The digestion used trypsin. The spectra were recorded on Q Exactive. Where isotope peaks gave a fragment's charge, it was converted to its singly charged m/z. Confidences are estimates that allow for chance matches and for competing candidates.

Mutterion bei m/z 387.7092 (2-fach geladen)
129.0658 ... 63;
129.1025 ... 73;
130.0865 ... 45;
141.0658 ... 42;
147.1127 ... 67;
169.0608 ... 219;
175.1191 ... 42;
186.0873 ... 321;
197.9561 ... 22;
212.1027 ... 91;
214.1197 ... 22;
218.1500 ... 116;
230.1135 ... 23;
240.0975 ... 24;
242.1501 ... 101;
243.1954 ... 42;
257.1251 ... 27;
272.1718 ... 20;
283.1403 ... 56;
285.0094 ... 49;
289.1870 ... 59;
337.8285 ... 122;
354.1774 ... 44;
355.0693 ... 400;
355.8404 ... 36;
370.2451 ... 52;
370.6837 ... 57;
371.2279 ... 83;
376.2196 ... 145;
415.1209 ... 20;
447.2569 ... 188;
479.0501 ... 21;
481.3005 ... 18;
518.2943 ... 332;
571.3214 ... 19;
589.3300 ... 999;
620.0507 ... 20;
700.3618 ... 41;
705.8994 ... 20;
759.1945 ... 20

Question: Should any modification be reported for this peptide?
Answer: No, there is none to report.

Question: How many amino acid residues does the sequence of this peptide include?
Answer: The peptide has 9 residues.

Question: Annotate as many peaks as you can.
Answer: 147.1127 -> y1+, 218.1500 -> y2+, 289.1870 -> y3+, 376.2196 -> y4+, 447.2569 -> y5+, 518.2943 -> y6+, 589.3300 -> y7+, 186.0873 -> b2+, 257.1251 -> b3+, 129.1025 -> y1-H2O+, 130.0865 -> y1-NH3+, 571.3214 -> y7-H2O+, 700.3618 -> y8-NH3+, 169.0608 -> b2-NH3+, 240.0975 -> b3-NH3+, 212.1027 -> int AAS-H2O, 214.1197 -> int AAA, 230.1135 -> int AAS

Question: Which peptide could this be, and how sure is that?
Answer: GQAAASAAK
Confidence: firm

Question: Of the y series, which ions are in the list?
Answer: y1, y2, y3, y4, y5, y6 and y7.

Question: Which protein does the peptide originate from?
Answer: Large ribosomal subunit protein uL2z (RPL8A, P46286), residues 248 to 256.